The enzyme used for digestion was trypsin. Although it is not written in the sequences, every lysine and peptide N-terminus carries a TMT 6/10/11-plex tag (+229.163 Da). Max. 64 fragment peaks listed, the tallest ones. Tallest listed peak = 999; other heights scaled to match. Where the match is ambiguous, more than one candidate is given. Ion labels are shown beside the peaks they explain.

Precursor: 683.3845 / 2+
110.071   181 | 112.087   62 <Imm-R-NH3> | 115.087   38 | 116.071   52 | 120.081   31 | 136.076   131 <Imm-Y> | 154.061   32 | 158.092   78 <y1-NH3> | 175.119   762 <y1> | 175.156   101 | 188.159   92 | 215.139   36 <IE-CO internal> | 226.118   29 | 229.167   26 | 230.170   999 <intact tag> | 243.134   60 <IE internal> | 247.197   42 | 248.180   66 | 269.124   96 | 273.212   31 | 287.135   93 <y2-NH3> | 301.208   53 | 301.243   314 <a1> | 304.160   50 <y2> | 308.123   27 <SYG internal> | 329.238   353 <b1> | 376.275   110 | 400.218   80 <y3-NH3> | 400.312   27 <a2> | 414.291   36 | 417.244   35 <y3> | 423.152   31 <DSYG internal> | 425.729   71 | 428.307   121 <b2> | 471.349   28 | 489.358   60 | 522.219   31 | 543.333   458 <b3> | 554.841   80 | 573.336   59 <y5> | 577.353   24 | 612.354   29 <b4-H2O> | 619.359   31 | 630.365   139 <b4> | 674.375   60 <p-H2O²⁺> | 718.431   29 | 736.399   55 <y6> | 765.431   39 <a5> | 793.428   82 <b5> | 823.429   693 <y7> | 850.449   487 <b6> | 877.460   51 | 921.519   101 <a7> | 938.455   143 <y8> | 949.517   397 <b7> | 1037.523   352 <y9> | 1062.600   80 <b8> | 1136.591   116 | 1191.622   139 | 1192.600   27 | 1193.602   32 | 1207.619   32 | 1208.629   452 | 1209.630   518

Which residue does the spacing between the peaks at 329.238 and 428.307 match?
Subtraction gives 99.069, which matches the residue mass of valine (V) (99.068).

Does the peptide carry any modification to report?
Modifications to report: none.

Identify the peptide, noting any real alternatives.
VVDSYGVIER [99%]

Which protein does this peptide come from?
Copper-transporting ATPase (PF3D7_0904900, Q8I3A0), residues 45 to 54.

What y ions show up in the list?
y1, y2, y3, y5, y6, y7, y8 and y9.

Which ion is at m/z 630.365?
That's b4 at m/z 630.365, in other words the first 4 residues (VVDS), charge 1+.

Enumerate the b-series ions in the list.
b1, b2, b3, b4, b5, b6, b7 and b8.